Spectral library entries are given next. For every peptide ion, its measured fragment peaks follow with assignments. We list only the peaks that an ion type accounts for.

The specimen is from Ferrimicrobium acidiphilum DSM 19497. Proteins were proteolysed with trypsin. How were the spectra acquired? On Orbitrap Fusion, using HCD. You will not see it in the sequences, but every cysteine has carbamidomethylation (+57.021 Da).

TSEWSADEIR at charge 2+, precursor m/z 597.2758
(159.092,12) = imm(W)
(161.091,14) = a2
(171.077,21) = b2-H2O
(175.119,9) = y1
(189.087,20) = b2
(288.203,16) = y2
(300.121,22) = b3-H2O
(532.279,12) = y4
(603.308,22) = y5
(690.345,100) = y6
(876.422,92) = y7
(1005.461,37) = y8
(1092.475,17) = y9
Chance of being right: 99%

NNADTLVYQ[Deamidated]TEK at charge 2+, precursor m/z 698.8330
(147.112,8) = y1
(186.088,4) = NA internal
(201.097,8) = a2
(212.066,39) = b2-NH3
(229.093,58) = b2
(276.155,7) = y2
(283.103,21) = b3-NH3
(288.119,4) = ADT internal
(300.130,30) = b3
(301.115,6) = NAD internal
(330.165,5) = DTL internal
(377.203,35) = y3
(398.130,12) = b4-NH3
(415.157,6) = b4
(429.234,5) = DTLV internal
(488.237,9) = y4-H2O
(499.179,12) = b5-NH3
(506.246,24) = y4
(516.208,4) = b5
(612.265,7) = b6-NH3
(669.310,91) = y5
(690.324,7) = p-NH3^2+
(711.334,5) = b7-NH3
(768.379,93) = y6
(881.463,54) = y7
(964.502,4) = y8-H2O
(982.510,63) = y8
(1079.527,16) = y9-H2O
(1097.537,100) = y9
(1150.561,12) = y10-H2O
(1168.572,91) = y10
(1265.598,5) = y11-NH3
Chance of being right: 99%

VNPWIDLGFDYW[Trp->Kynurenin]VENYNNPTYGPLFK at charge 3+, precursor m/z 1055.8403
(214.118,13) = b2
(256.144,5) = PW-CO internal
(278.113,5) = NY internal
(284.139,18) = PW internal
(294.181,11) = y2
(311.171,4) = b3
(354.144,5) = YW[Trp->Kynurenin] internal
(397.224,11) = PWI internal
(461.756,8) = y8^2+
(469.256,8) = a4
(497.251,14) = b4
(504.319,19) = y4
(512.251,24) = PWID internal
(561.340,56) = y5
(582.344,4) = a5
(593.309,8) = b5-NH3
(610.336,20) = b5
(625.337,9) = PWIDL internal
(682.360,4) = PWIDLG internal
(724.405,21) = y6
(821.426,7) = b7-NH3
(825.452,10) = y7
(838.447,16) = b7
(895.466,6) = b8
(904.491,5) = y8-H2O
(922.505,100) = y8
(1036.549,30) = y9
(1042.533,8) = b9
(1133.567,4) = y10-NH3
(1150.591,49) = y10
(1157.568,5) = b10
(1313.658,21) = y11
(1410.665,6) = y12-NH3
(1427.700,24) = y12
(1468.196,4) = y24-NH3^2+
(1476.695,7) = y24^2+
(1510.715,5) = b12
(1539.721,11) = y13-NH3
(1556.742,41) = y13
(1655.808,11) = y14
(1845.881,4) = y15
Chance of being right: 90%